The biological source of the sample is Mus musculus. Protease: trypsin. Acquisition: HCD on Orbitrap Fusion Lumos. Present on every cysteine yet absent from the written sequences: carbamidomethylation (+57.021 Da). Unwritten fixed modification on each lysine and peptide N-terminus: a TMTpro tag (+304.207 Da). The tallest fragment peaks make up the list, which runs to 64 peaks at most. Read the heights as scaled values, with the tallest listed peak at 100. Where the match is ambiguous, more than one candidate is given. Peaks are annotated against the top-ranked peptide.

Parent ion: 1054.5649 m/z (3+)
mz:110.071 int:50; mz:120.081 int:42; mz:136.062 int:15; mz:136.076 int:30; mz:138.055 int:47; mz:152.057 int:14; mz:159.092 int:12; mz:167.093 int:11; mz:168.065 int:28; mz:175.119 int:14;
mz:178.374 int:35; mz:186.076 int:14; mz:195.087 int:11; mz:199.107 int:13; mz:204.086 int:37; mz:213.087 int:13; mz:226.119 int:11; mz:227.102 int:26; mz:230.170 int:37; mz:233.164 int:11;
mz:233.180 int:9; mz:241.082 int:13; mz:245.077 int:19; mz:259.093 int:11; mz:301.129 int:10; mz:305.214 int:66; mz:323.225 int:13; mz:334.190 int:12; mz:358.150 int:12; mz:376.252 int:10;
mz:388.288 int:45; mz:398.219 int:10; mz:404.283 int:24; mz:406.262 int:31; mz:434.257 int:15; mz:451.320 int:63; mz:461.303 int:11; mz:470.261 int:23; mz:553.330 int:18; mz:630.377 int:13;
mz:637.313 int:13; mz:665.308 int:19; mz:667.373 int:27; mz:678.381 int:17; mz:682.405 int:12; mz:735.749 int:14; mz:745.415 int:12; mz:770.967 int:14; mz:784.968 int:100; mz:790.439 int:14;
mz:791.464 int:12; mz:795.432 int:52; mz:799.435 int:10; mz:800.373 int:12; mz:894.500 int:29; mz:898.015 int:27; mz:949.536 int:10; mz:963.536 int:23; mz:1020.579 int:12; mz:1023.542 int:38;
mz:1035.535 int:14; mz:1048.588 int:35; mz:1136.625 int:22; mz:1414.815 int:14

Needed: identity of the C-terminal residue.
Residue: threonine (T).

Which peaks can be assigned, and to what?
406.262 is b1 +T, 553.330 is b2 +F, 667.373 is b3 +N, 795.432 is b4 +Q, 894.500 is b5 +V, 1023.542 is b6 +E, 1136.625 is b7 +I, 784.968 is b8 2+ +K, 898.015 is b10 2+ +PE, 963.536 is b11 2+ +M, 1048.588 is b13 2+ +IG, 358.150 is int(GHY), 470.261 is int(QVEI), 665.308 is int(PEMIGH), 790.439 is int(KPEM), 110.071 is Imm-H, 120.081 is Imm-F, 136.076 is Imm-Y, 305.214 is cleaved tag

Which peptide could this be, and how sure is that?
TFNQVEIKPEMIGHYLGEFSIT
Confidence: 99%

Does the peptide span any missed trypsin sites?
Count: 0.